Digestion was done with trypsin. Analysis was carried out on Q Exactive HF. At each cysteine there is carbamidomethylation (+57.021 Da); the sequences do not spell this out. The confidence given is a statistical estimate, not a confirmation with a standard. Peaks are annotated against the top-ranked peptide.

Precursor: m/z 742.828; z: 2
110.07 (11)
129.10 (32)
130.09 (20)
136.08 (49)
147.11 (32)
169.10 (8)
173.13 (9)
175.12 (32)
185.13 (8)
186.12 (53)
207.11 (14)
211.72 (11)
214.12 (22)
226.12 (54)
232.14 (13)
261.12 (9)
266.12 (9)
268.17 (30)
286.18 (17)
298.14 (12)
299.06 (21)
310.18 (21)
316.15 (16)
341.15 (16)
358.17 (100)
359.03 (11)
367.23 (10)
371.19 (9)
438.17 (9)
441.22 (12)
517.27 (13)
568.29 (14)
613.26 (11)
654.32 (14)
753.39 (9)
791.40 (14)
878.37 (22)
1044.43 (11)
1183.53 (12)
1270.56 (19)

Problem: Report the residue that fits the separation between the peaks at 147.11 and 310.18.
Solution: A gap of 163.07 fits tyrosine (Y), residue mass 163.06.

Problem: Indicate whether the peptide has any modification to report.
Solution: No modifications to list.

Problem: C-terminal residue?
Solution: Lysine, K.

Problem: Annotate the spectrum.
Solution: 147.11 = y1 +K; 310.18 = y2 +Y; 441.22 = y3 +M; 613.26 = y5 +GD; 878.37 = y7 +HQ; 316.15 = b3 +LSD; 1044.43 = b9; 129.10 = y1-H2O; 130.09 = y1-NH3; 298.14 = b3-H2O; 173.13 = a2; 438.17 = int HQGD; 110.07 = imm(H); 136.08 = imm(Y)

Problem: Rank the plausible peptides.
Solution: LSDYQHQGDMYK
Probability correct: 99%

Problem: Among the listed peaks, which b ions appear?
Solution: b3 and b9.

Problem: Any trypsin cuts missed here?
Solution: None were missed.

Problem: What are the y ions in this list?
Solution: y1, y2, y3, y5 and y7.